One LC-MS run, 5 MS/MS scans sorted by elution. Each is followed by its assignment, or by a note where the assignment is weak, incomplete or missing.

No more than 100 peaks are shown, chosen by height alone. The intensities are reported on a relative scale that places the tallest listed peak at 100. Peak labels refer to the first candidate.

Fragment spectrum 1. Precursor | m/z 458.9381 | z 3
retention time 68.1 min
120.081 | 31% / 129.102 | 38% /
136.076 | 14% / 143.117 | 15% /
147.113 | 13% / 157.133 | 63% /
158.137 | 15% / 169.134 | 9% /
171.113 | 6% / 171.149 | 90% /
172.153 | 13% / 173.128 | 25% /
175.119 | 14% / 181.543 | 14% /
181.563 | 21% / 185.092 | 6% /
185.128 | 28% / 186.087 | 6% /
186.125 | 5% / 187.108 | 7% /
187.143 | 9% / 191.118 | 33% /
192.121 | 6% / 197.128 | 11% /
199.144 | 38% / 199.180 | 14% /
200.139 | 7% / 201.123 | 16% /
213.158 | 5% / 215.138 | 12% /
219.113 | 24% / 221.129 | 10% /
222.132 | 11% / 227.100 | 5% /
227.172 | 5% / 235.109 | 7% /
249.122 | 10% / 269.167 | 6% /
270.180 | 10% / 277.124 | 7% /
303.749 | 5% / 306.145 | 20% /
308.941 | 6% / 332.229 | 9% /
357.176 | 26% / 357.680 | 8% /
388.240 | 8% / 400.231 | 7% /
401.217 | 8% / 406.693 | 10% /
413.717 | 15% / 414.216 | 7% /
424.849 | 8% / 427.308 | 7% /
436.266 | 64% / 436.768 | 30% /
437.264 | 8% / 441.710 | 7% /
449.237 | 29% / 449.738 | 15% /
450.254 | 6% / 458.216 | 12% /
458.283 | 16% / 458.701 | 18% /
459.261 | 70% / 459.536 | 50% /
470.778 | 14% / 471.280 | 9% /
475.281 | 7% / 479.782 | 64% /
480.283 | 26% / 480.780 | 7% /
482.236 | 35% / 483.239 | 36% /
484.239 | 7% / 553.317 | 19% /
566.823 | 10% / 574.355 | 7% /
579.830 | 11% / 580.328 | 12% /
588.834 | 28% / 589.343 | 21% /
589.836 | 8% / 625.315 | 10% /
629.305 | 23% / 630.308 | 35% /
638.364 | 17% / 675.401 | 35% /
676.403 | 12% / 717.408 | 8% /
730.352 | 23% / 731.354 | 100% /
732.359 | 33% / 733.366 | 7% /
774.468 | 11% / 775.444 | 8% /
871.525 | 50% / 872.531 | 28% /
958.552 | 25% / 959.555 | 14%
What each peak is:
| m/z | ion |
|---|---|
| 147.113 | y1+ |
| 332.229 | y2+ |
| 574.355 | y4+ |
| 675.401 | y5+ |
| 774.468 | y6+ |
| 871.525 | y7+ |
| 436.266 | y7++ |
| 958.552 | y8+ |
| 479.782 | y8++ |
| 553.317 | y9++ |
| 588.834 | y10++ |
| 638.364 | y11++ |
| 199.144 | b2+ |
| 270.180 | b3+ |
| 129.102 | y1-H2O+ |
| 470.778 | y8-H2O++ |
| 579.830 | y10-H2O++ |
| 580.328 | y10-NH3++ |
| 171.149 | a2+ |
| 306.145 | int(AFS) |
| 120.081 | imm(F) |
| 172.153 | a2+ isotope |
| 436.768 | y7++ isotope |
| 471.280 | y8-H2O++ isotope |
| 480.283 | y8++ isotope |
| 676.403 | y5+ isotope |
| 872.531 | y7+ isotope |
| 959.555 | y8+ isotope |
Possible sequences:
#1 VVAFSPVTELK[Carbamidomethyl]K (85%)
PTMs: carbamidomethylation on K11
Molecular formula: C64H107N15O18
Mass error: +0.4 ppm
Matched intensity: 39%
Bonds covered: 10 of 11
Observed mass: 1373.792 Da

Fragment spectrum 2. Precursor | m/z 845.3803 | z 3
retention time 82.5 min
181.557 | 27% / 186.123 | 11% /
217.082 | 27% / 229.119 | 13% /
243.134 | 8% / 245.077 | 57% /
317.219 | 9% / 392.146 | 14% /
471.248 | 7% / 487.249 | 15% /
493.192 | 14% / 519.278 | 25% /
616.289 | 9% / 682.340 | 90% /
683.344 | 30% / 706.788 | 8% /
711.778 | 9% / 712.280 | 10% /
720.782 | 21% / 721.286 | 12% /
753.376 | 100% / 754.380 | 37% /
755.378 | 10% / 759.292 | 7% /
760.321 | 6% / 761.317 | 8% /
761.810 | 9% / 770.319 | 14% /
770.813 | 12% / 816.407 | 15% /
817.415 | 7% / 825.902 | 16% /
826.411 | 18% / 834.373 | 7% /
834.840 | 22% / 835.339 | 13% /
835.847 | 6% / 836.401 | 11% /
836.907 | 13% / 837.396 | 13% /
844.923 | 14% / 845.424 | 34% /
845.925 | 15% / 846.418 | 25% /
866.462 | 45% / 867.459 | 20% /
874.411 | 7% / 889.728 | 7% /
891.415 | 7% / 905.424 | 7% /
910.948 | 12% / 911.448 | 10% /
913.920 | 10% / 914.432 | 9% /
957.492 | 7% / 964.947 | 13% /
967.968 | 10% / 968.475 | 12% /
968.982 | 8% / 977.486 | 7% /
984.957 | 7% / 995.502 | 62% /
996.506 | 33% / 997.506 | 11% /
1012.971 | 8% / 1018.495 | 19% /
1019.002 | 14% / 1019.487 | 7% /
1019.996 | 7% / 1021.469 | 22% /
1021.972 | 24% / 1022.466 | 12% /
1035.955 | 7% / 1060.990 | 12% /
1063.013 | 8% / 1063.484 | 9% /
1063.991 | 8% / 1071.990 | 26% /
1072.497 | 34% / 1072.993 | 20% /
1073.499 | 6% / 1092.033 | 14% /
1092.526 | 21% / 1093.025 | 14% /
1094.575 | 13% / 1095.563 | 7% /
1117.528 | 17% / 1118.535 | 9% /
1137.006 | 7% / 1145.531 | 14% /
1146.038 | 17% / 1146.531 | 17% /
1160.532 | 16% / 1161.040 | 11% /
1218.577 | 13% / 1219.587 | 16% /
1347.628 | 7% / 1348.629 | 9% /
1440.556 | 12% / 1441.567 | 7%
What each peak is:
| m/z | ion |
|---|---|
| 317.219 | y3+ |
| 519.278 | y5+ |
| 682.340 | y6+ |
| 753.376 | y7+ |
| 866.462 | y8+ |
| 995.502 | y9+ |
| 1094.575 | y10+ |
| 913.920 | y16++ |
| 1021.469 | y18++ |
| 1071.990 | y19++ |
| 1145.531 | y20++ |
| 245.077 | b2+ |
| 392.146 | b3+ |
| 493.192 | b4+ |
| 1440.556 | b12+ |
| 720.782 | b12++ |
| 770.319 | b13++ |
| 834.840 | b14++ |
| 977.486 | y9-H2O+ |
| 1063.484 | y19-NH3++ |
| 1137.006 | y20-NH3++ |
| 711.778 | b12-H2O++ |
| 761.317 | b13-H2O++ |
| 761.810 | b13-NH3++ |
| 217.082 | a2+ |
| 229.119 | int(EV) |
| 243.134 | int(EI) |
| 471.248 | int(EVEI) |
| 683.344 | y6+ isotope |
| 712.280 | b12-H2O++ isotope |
| 721.286 | b12++ isotope |
| 754.380 | y7+ isotope |
| 755.378 | y7+ 2nd isotope |
| 835.339 | b14++ isotope |
| 835.847 | b14++ 2nd isotope |
| 867.459 | y8+ isotope |
| 996.506 | y9+ isotope |
| 997.506 | y9+ 2nd isotope |
| 1021.972 | y18++ isotope |
| 1022.466 | y18++ 2nd isotope |
| 1063.991 | y19-NH3++ isotope |
| 1072.497 | y19++ isotope |
| 1072.993 | y19++ 2nd isotope |
| 1073.499 | y19++ 3rd isotope |
| 1146.038 | y20++ isotope |
| 1146.531 | y20++ 2nd isotope |
| 1441.567 | b12+ isotope |
Possible sequences:
#1 DEFTNTC[Carbamidomethyl]P[Oxidation]SDKEVEIAYSDVAK (70%)
Observed mass: 2533.119 Da

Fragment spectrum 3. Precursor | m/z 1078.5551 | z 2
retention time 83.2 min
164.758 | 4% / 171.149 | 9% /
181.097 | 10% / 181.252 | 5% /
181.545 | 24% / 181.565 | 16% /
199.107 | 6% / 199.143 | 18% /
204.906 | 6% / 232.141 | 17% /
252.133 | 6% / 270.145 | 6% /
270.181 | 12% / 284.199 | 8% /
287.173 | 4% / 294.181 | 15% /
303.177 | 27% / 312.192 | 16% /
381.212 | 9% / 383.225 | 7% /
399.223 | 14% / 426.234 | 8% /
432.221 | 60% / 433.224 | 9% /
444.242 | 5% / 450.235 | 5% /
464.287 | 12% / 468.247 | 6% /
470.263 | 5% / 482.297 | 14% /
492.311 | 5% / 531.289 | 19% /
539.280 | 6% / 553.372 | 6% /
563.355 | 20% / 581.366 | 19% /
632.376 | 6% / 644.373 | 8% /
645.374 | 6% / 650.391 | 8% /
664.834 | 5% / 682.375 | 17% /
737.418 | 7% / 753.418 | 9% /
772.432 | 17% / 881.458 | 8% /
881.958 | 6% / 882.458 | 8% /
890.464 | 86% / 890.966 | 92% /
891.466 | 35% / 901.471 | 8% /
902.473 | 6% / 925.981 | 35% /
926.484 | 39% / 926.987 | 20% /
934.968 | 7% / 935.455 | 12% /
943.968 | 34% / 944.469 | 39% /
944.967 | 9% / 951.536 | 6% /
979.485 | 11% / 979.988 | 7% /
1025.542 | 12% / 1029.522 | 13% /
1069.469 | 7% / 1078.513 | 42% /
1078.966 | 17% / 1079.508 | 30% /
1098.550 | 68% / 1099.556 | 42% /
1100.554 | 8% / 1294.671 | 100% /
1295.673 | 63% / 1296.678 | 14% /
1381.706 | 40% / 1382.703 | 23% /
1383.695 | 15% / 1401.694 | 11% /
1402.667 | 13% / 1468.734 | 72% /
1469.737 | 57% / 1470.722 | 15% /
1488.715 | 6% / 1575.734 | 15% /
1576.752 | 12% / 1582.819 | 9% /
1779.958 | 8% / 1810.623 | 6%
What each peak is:
| m/z | ion |
|---|---|
| 232.141 | y2+ |
| 303.177 | y3+ |
| 432.221 | y4+ |
| 531.289 | y5+ |
| 644.373 | y6+ |
| 772.432 | y7+ |
| 901.471 | y8+ |
| 1488.715 | y13+ |
| 1575.734 | y14+ |
| 943.968 | y17++ |
| 979.485 | y18++ |
| 199.143 | b2+ |
| 270.181 | b3+ |
| 581.366 | b6+ |
| 934.968 | y17-H2O++ |
| 935.455 | y17-NH3++ |
| 563.355 | b6-H2O+ |
| 650.391 | b7-H2O+ |
| 737.418 | b8-H2O+ |
| 171.149 | a2+ |
| 553.372 | a6+ |
| 252.133 | int(APT-H2O) |
| 270.145 | int(APT) |
| 294.181 | int(PTI-H2O) |
| 312.192 | int(PTI) |
| 399.223 | int(PTIS) |
| 470.263 | int(EQLV) |
| 433.224 | y4+ isotope |
| 645.374 | y6+ isotope |
| 902.473 | y8+ isotope |
| 944.469 | y17++ isotope |
| 944.967 | y17++ 2nd isotope |
| 979.988 | y18++ isotope |
Possible sequences:
#1 VVAPTISSP[Oxidation]VC[Carbamidomethyl]QEQLVEAGR (75%)
Observed mass: 2155.096 Da

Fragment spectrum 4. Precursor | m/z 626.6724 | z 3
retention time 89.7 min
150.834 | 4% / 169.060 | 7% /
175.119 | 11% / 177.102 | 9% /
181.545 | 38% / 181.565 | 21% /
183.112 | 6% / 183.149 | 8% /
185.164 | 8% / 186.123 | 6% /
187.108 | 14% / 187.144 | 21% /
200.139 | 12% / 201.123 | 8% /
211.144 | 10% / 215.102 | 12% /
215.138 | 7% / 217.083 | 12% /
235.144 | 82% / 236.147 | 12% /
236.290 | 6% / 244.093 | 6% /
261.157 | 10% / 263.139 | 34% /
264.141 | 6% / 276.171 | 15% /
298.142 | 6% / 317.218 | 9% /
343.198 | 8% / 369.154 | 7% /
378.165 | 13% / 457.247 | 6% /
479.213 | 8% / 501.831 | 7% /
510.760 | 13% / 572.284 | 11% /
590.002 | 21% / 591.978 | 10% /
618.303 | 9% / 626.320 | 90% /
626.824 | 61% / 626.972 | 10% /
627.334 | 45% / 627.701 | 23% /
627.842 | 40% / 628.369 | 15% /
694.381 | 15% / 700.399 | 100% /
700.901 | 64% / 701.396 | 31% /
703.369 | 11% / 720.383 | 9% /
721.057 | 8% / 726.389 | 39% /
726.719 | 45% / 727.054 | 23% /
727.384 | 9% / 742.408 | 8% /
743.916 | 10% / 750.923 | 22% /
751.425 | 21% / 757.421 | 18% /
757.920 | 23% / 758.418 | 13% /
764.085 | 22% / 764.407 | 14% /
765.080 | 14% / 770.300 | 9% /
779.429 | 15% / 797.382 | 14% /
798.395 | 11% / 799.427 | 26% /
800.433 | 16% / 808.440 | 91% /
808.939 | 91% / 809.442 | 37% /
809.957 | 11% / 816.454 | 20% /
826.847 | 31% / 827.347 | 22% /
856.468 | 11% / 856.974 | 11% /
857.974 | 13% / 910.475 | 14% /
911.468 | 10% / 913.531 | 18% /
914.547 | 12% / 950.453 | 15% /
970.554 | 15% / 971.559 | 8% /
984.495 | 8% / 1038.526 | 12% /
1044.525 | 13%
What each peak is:
| m/z | ion |
|---|---|
| 317.218 | y3+ |
| 913.531 | y9+ |
| 700.399 | y13++ |
| 750.923 | y14++ |
| 808.440 | y15++ |
| 857.974 | y16++ |
| 263.139 | b2+ |
| 378.165 | b3+ |
| 479.213 | b4+ |
| 186.123 | y2-H2O+ |
| 187.108 | y2-NH3+ |
| 742.408 | y14-NH3++ |
| 799.427 | y15-H2O++ |
| 235.144 | a2+ |
| 236.147 | a2+ isotope |
| 264.141 | b2+ isotope |
| 700.901 | y13++ isotope |
| 701.396 | y13++ 2nd isotope |
| 751.425 | y14++ isotope |
| 808.939 | y15++ isotope |
| 809.442 | y15++ 2nd isotope |
Possible sequences:
#1 YVDTPFGK[Carbamidomethyl]PSDALILGK (20%)
#2 YVDTPFGKPSD[Carbamidomethyl]ALILGK (10%)
#3 YVDTPFGKPSDALILGK[Carbamidomethyl] (5%)
The site of the modification is ambiguous.
Observed mass: 1876.995 Da

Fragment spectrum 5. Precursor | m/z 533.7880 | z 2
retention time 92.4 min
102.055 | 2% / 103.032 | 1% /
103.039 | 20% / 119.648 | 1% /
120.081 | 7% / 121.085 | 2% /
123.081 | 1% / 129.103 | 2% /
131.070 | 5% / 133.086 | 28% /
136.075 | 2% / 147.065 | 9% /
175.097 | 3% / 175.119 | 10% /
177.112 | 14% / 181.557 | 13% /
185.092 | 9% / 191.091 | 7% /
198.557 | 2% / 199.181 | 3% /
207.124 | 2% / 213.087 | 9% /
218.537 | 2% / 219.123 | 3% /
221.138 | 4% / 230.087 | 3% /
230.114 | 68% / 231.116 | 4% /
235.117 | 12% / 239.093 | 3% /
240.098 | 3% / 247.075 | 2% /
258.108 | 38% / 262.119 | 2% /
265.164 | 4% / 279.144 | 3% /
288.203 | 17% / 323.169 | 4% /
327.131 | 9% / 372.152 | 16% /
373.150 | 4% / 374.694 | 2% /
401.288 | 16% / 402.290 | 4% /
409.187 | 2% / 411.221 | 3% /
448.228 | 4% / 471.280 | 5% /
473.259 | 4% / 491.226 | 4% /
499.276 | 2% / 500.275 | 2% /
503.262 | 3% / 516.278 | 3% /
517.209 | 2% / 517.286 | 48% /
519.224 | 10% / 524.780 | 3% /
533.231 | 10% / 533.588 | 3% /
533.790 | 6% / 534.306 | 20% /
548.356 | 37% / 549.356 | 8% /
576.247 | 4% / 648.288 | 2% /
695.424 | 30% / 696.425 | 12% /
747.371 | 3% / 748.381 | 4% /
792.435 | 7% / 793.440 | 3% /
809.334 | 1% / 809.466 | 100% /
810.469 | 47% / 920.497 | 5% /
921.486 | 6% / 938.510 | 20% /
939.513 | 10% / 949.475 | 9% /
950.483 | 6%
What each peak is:
| m/z | ion |
|---|---|
| 175.119 | y1+ |
| 288.203 | y2+ |
| 401.288 | y3+ |
| 548.356 | y4+ |
| 695.424 | y5+ |
| 809.466 | y6+ |
| 938.510 | y7+ |
| 258.108 | b2+ |
| 372.152 | b3+ |
| 519.224 | b4+ |
| 792.435 | y6-NH3+ |
| 920.497 | y7-H2O+ |
| 921.486 | y7-NH3+ |
| 240.098 | b2-H2O+ |
| 230.114 | a2+ |
| 491.226 | a4+ |
| 524.780 | p-H2O++ |
| 533.790 | p++ |
| 262.119 | int(NF) |
| 409.187 | int(NFF) |
| 102.055 | imm(E) |
| 120.081 | imm(F) |
| 121.085 | imm(F) isotope |
| 231.116 | a2+ isotope |
| 402.290 | y3+ isotope |
| 549.356 | y4+ isotope |
| 696.425 | y5+ isotope |
| 793.440 | y6-NH3+ isotope |
| 810.469 | y6+ isotope |
| 939.513 | y7+ isotope |
Possible sequences:
#1 [Carbamidomethyl]-AENFFILR (85%)
PTMs: carbamidomethylation on the N-terminus
Molecular formula: C50H75N13O13
Mass error: +0.7 ppm
Matched intensity: 60%
Bonds covered: 7 of 7
Observed mass: 1065.561 Da

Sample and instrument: The biological source of the sample is Mus musculus. Sample conditions: strain: immortalized bone-marrow-derived macrophages (iBMDM); material: cells; genotype: wild type; treatment: Pam3CSK4 priming then transfected Kdo2-lipid A (double stimulation); time: 6 h priming then 24 h transfection. The enzyme used for digestion was trypsin. Mass spectrometer LTQ Orbitrap Elite, fragmentation HCD.